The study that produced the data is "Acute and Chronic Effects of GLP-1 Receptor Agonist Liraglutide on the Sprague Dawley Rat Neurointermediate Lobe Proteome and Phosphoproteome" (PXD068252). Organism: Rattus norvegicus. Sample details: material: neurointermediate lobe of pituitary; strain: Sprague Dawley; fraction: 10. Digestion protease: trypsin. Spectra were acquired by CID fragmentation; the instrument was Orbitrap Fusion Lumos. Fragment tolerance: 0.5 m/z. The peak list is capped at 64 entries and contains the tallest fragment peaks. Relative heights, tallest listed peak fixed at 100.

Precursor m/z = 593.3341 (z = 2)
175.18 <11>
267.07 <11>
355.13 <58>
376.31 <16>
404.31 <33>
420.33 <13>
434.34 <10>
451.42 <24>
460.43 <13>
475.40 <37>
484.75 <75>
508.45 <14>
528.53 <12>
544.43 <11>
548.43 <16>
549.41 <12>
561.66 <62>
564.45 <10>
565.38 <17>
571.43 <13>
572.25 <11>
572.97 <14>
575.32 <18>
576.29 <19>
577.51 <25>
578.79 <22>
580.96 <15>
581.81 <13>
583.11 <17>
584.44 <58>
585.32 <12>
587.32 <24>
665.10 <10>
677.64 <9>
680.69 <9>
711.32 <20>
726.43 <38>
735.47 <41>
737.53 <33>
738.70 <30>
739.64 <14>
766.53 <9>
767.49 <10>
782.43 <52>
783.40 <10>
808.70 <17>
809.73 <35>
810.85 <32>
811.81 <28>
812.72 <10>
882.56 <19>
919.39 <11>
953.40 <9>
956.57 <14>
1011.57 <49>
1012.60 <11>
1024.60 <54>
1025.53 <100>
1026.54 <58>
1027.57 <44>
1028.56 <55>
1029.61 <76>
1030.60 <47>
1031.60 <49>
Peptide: [TMTpro]-VAPYFER
P(correct): 98%
Other possibilities: none close
Molecular formula: C50[13C]7H85N11[15N]2O14
Monoisotopic mass: 1184.6514 Da
Mass error: +1.9 ppm
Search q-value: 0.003
Taxon: Rattus norvegicus
Measured neutral mass: 1184.654 Da
Residues the ladder does not order: P3-Y4
Peak identities: y1 175.18 | a1 376.31 | b1 404.31 | b2 475.40 | a3 544.43 | p-H2O²⁺ 584.44 | y5 711.32 | b4 735.47 | y6 782.43 | y6+i 783.40 | b5 882.56 | b6 1011.57 | b6+i 1012.60